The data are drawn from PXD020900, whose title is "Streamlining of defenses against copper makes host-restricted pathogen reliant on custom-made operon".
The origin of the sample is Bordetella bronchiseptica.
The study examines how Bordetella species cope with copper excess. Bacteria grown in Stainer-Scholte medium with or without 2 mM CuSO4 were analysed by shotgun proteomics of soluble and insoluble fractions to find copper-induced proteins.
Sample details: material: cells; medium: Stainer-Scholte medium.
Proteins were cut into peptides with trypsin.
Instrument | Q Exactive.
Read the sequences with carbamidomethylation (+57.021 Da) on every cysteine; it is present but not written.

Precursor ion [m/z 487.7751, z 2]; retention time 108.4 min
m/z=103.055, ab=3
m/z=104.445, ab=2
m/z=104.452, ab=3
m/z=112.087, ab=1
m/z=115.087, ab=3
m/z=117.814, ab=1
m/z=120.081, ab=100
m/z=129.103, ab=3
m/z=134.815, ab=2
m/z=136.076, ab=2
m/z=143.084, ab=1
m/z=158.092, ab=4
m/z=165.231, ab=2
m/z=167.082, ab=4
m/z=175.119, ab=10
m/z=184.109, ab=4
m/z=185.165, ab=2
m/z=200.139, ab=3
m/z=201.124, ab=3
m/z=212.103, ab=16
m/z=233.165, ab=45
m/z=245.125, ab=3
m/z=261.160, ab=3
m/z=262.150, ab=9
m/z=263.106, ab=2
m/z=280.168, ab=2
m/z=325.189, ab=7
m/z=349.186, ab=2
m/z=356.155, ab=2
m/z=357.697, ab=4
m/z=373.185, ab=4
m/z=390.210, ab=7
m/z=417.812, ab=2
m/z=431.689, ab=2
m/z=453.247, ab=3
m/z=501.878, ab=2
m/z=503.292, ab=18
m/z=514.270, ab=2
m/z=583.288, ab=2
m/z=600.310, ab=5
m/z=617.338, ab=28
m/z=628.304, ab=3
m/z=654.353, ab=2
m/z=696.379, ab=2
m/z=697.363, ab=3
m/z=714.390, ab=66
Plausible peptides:
- FLPNLQSR (confidence 99%)
Formula: C44H71N13O12
Calculated monoisotopic mass: 973.5345 Da
Matched intensity: 86%
Protein match: Large ribosomal subunit protein bL28 (rpmB, Q7WH39)
Observed mass: 973.536 Da
Order not shown by the fragments: F1-L2
Peak identities:
m/z=103.055, ab=3, ion=?
m/z=104.445, ab=2, ion=?
m/z=104.452, ab=3, ion=?
m/z=112.087, ab=1, ion=immonium R-17
m/z=115.087, ab=3, ion=?
m/z=117.814, ab=1, ion=?
m/z=120.081, ab=100, ion=immonium F
m/z=129.103, ab=3, ion=?
m/z=134.815, ab=2, ion=?
m/z=136.076, ab=2, ion=?
m/z=143.084, ab=1, ion=?
m/z=158.092, ab=4, ion=y1-17
m/z=165.231, ab=2, ion=?
m/z=167.082, ab=4, ion=?
m/z=175.119, ab=10, ion=y1
m/z=184.109, ab=4, ion=internal PN-28
m/z=185.165, ab=2, ion=?
m/z=200.139, ab=3, ion=?
m/z=201.124, ab=3, ion=?
m/z=212.103, ab=16, ion=internal PN
m/z=233.165, ab=45, ion=a2
m/z=245.125, ab=3, ion=y2-17
m/z=261.160, ab=3, ion=b2
m/z=262.150, ab=9, ion=y2
m/z=263.106, ab=2, ion=?
m/z=280.168, ab=2, ion=?
m/z=325.189, ab=7, ion=internal LPN
m/z=349.186, ab=2, ion=y6-17(2+)
m/z=356.155, ab=2, ion=?
m/z=357.697, ab=4, ion=y6(2+)
m/z=373.185, ab=4, ion=y3-17
m/z=390.210, ab=7, ion=y3
m/z=417.812, ab=2, ion=?
m/z=431.689, ab=2, ion=?
m/z=453.247, ab=3, ion=internal PNLQ
m/z=501.878, ab=2, ion=?
m/z=503.292, ab=18, ion=y4
m/z=514.270, ab=2, ion=?
m/z=583.288, ab=2, ion=?
m/z=600.310, ab=5, ion=y5-17
m/z=617.338, ab=28, ion=y5
m/z=628.304, ab=3, ion=?
m/z=654.353, ab=2, ion=?
m/z=696.379, ab=2, ion=?
m/z=697.363, ab=3, ion=y6-17
m/z=714.390, ab=66, ion=y6